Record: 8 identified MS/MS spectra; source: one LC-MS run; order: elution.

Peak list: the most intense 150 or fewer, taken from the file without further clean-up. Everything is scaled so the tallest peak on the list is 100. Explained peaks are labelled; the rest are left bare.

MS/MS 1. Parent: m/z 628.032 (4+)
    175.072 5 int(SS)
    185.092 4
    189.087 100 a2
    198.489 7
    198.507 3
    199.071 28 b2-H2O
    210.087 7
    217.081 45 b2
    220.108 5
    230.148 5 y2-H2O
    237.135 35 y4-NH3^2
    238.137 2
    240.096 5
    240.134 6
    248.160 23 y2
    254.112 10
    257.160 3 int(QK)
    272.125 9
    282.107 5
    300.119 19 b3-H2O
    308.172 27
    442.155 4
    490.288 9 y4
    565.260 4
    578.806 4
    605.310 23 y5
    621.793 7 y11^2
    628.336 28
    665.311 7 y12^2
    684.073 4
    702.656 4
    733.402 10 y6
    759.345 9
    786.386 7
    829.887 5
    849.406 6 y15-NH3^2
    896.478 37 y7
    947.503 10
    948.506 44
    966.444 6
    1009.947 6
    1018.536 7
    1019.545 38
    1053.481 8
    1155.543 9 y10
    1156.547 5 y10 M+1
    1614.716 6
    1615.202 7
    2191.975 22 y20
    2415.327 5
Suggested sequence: DTTSSSSEQKESSGSDYKDEITK
Confidence in the match: 90%
Also possible: none close
PTMs: none
Backbone bonds with an ion: 10 of 22
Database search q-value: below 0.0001

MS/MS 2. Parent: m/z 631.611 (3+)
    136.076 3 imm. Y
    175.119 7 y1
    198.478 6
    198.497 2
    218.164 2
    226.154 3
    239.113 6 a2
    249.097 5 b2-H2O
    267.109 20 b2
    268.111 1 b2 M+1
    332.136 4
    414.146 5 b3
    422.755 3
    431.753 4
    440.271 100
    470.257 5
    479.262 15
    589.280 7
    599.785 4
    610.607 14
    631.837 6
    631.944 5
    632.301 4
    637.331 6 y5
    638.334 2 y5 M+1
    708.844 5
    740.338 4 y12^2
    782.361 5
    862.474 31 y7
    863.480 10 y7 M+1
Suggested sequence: HEM(ox)PEDEM(ox)PKEVAYR
Confidence in the match: 90%
Also possible: none close
PTMs: oxidation on M3 and oxidation on M8
Backbone bonds with an ion: 5 of 14
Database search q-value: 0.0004

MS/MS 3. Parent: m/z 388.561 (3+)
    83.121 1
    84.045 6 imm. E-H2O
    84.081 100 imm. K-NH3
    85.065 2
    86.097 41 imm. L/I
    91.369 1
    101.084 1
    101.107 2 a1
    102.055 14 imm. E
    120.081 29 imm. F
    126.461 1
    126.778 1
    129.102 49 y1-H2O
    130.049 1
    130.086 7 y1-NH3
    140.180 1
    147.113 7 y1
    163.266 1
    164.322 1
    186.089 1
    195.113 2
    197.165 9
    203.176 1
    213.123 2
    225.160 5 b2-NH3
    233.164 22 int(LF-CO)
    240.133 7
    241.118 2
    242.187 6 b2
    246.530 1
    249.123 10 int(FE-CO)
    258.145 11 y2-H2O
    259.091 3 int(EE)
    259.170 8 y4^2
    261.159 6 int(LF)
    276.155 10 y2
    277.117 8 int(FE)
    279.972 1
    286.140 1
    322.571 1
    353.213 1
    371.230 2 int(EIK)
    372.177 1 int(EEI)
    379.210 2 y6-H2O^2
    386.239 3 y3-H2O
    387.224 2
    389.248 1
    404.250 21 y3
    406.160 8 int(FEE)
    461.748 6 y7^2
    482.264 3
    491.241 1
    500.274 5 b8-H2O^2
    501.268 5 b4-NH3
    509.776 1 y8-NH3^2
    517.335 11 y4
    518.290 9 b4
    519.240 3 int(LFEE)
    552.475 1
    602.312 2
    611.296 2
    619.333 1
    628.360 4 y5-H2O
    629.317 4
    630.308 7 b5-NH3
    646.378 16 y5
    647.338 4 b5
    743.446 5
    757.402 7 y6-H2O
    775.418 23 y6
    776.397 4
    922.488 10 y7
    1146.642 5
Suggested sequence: KLFEEIKEK
Confidence in the match: 99%
Also possible: none close
PTMs: none
Backbone bonds with an ion: 7 of 8
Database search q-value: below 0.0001

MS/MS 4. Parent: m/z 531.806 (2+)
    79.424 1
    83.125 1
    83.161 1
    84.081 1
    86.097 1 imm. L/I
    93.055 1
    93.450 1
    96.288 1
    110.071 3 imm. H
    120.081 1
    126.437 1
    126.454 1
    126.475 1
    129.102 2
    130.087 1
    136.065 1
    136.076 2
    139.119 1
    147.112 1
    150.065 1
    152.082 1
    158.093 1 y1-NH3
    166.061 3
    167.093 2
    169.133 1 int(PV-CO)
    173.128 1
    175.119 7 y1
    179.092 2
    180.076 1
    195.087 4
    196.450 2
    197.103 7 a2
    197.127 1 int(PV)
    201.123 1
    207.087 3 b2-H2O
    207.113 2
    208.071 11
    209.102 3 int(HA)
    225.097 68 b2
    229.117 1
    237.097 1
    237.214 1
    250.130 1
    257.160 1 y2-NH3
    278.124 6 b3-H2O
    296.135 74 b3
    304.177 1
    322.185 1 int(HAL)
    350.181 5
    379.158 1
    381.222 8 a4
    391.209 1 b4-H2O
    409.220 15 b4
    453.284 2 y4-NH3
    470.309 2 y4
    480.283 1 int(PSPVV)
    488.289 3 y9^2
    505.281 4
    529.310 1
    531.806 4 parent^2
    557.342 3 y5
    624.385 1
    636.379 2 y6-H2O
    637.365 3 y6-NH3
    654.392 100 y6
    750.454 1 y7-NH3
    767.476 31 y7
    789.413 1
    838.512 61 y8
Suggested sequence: SHALPSPVVR
Confidence in the match: 99%
Also possible: none close
PTMs: none
Backbone bonds with an ion: 7 of 9
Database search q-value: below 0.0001

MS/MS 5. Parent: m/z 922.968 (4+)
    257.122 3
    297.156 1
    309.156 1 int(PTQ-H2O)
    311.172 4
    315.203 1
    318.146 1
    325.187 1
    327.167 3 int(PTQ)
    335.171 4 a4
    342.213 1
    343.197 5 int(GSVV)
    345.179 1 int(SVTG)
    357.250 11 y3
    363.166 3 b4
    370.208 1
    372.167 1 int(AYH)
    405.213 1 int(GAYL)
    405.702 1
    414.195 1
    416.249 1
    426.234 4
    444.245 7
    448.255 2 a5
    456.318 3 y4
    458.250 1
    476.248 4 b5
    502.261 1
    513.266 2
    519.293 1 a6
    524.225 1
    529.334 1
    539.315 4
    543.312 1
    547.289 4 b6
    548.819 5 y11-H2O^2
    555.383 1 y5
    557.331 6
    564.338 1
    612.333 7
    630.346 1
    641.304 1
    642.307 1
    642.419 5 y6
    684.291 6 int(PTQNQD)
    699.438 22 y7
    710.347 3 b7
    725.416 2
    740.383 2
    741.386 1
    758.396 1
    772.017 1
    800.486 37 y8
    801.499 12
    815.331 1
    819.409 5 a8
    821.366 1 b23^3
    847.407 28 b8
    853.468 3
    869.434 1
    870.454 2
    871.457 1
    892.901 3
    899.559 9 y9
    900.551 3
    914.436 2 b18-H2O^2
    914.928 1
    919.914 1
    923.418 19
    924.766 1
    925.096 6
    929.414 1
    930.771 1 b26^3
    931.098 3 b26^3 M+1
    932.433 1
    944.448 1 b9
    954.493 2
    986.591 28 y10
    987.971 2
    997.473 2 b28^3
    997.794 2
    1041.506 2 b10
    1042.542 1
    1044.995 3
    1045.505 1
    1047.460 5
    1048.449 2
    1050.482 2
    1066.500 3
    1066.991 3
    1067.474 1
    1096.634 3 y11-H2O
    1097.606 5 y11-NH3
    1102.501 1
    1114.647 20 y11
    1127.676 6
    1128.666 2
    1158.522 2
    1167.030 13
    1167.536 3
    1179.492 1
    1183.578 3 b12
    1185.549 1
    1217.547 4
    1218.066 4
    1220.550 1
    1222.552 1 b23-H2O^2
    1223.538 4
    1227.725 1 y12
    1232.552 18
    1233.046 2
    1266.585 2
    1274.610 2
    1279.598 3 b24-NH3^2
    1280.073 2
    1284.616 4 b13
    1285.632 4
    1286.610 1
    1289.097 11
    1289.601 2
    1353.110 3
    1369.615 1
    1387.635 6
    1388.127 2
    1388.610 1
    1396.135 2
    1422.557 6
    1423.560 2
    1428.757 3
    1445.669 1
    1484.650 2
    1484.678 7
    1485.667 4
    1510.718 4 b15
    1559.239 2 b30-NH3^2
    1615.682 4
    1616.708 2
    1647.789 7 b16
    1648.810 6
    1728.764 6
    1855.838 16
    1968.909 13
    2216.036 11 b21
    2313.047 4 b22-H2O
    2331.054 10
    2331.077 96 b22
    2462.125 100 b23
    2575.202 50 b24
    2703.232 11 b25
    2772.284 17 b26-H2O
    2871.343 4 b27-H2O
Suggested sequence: AGAYLAYHPPAATPEHPTQNQDMIQSVTGSVVIPK
Confidence in the match: 99%
Also possible: none close
PTMs: none
Backbone bonds with an ion: 23 of 34
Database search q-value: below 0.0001

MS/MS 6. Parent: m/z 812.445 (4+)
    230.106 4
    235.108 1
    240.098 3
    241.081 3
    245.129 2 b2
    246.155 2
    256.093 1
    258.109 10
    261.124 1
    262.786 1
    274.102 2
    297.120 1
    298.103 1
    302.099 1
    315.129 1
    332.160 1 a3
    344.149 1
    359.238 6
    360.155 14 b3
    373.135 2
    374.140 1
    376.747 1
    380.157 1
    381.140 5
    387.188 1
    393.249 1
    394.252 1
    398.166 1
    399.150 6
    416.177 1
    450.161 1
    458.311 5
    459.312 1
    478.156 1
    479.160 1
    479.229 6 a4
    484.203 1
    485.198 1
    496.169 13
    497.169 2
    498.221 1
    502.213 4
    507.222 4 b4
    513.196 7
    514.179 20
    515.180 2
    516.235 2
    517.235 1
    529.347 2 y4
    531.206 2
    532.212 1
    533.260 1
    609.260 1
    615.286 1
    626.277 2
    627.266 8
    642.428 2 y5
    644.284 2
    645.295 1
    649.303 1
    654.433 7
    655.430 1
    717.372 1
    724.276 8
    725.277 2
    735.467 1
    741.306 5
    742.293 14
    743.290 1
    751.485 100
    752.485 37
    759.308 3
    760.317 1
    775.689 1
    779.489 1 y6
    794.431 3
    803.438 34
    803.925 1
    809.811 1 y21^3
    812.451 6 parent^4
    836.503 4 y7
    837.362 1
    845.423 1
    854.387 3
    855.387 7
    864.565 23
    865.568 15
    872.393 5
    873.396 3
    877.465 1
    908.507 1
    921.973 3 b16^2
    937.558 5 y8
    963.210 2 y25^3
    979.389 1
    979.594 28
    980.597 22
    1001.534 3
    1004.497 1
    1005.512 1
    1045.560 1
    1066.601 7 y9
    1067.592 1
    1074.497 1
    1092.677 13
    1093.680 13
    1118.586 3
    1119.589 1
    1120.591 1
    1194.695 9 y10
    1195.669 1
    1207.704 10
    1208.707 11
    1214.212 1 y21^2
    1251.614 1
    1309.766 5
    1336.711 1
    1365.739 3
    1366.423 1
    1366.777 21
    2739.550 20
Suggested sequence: FPDFPTDQTIIRPLSNPIKETGHIQILR
Confidence in the match: 90%
Also possible: none close
PTMs: none
Backbone bonds with an ion: 12 of 27
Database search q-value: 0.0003
Probable co-eluting peptide: QEGTDLDLPPVVLAR (2+, m/z 811.94): 246.155 -> y2, 258.109 -> b2, 315.129 -> b3, 359.238 -> y3, 416.177 -> b4, 458.311 -> y4, 531.206 -> b5, 644.284 -> b6, 654.433 -> y6, 751.485 -> y7, 864.565 -> y8, 979.594 -> y9, 1092.677 -> y10, 1207.704 -> y11

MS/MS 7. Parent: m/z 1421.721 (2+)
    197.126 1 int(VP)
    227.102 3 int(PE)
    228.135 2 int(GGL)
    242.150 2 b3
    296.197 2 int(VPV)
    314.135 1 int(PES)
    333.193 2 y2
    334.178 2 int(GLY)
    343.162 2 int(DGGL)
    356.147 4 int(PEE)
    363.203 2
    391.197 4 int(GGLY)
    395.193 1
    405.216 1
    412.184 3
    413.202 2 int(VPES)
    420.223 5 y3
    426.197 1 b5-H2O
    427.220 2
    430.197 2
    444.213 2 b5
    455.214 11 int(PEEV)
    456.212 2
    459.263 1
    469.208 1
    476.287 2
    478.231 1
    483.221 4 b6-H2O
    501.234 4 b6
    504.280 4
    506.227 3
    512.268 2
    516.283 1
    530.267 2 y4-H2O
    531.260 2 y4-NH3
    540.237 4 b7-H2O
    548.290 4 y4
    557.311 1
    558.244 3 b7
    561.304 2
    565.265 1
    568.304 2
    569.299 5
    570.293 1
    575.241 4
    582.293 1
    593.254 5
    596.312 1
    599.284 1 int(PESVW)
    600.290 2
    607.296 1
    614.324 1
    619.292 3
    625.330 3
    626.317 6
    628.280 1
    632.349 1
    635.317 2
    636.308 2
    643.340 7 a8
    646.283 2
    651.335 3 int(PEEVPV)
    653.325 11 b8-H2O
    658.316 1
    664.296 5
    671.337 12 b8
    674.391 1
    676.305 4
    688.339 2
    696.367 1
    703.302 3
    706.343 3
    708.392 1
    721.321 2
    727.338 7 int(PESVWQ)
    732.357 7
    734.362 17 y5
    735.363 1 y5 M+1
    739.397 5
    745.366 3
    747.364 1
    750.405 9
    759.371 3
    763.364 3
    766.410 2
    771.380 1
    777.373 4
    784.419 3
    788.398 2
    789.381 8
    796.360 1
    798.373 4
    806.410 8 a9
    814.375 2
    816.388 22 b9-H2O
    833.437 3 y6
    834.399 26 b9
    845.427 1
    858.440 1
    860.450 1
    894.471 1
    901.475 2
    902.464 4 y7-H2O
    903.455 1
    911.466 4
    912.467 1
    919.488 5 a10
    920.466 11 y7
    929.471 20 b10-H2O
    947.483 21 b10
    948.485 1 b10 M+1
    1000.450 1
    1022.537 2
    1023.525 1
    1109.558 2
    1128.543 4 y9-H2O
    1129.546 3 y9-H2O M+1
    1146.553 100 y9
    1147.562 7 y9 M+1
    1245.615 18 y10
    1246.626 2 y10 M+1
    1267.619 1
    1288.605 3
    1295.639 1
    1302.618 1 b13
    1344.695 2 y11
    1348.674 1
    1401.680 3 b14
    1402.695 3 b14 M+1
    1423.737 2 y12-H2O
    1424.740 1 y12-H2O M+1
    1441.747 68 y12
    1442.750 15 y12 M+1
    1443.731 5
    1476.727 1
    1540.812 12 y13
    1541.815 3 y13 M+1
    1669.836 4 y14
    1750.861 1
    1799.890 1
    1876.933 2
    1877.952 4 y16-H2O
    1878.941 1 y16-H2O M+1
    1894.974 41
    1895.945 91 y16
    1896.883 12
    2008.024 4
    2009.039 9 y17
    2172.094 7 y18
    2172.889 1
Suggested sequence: GLASDGGLYIPEEVPVVPESVWQSWK
Confidence in the match: 99%
Also possible: none close
PTMs: none
Backbone bonds with an ion: 19 of 25
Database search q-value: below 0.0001

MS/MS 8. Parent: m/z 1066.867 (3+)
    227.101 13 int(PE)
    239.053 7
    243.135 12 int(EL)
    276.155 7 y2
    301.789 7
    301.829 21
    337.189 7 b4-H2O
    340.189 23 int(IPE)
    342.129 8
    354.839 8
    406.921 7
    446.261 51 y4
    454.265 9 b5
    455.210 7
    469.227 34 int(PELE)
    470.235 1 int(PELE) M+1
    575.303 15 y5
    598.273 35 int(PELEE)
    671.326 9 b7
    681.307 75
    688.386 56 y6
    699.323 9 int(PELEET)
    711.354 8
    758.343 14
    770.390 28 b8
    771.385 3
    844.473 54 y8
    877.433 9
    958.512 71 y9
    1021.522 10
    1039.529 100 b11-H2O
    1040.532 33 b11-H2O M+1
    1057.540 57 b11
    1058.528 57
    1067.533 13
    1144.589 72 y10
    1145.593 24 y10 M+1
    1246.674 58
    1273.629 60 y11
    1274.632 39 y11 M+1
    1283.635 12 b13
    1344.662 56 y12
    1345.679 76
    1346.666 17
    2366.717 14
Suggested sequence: VGPTVC(cam)GVSSIPELEETVAEWNGVLEGLEK
Confidence in the match: 90%
Also possible: none close
PTMs: carbamidomethylation on C6
Backbone bonds with an ion: 14 of 29
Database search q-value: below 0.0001

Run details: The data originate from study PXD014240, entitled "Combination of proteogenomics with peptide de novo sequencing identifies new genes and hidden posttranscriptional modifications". Source organism: Sordaria macrospora. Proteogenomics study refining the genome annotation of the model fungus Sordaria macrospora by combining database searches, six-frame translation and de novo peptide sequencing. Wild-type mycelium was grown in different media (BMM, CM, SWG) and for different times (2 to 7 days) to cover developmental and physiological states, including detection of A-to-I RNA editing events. Experimental condition: strain: R19027 (wild type); genotype: wild type; genome: PRJNA391581; material: mycelium; time: 7 days; medium: BMM liquid medium; method: trypsin digestion, pH 8. The protease here was trypsin.